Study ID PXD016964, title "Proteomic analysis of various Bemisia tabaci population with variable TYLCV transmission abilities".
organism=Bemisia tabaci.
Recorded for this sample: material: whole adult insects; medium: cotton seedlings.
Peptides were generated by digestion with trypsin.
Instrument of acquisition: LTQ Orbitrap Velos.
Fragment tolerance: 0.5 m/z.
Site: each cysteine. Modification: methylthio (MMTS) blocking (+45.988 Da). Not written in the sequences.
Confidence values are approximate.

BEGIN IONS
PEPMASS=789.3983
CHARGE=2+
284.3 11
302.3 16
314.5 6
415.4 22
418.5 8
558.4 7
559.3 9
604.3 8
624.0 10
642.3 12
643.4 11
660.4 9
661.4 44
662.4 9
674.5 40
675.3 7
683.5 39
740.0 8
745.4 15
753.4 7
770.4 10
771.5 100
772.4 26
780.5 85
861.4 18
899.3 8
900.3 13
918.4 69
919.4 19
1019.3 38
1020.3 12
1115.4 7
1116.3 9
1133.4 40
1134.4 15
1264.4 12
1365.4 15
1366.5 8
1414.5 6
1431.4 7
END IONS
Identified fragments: 604.3 is y6 | 661.4 is y7 | 861.4 is y9 | 918.4 is y10 | 1019.3 is y11 | 1133.4 is y12 | 1264.4 is y13 | 1365.4 is y14 | 683.5 is y14(2+) | 740.0 is y15(2+) | 559.3 is b5 | 660.4 is b6 | 1431.4 is b15 | 1115.4 is y12-H2O | 1116.3 is y12-NH3 | 642.3 is b6-H2O | 770.4 is b8-H2O | 899.3 is b9-H2O | 1414.5 is b15-NH3 | 900.3 is b9-NH3 or y10-H2O | 780.5 is p-H2O(2+) | 662.4 is y7 M+1 | 919.4 is y10 M+1 | 1020.3 is y11 M+1 | 1134.4 is y12 M+1 | 1366.5 is y14 M+1
Call: VLTMNTGAEGGETAVK
Est. probability: 99%
Modifications: none
Monoisotopic mass: 1576.7767 Da
Precursor mass error: +3.4 ppm
Intensity explained: 65%
Backbone bonds with an ion: 10 of 15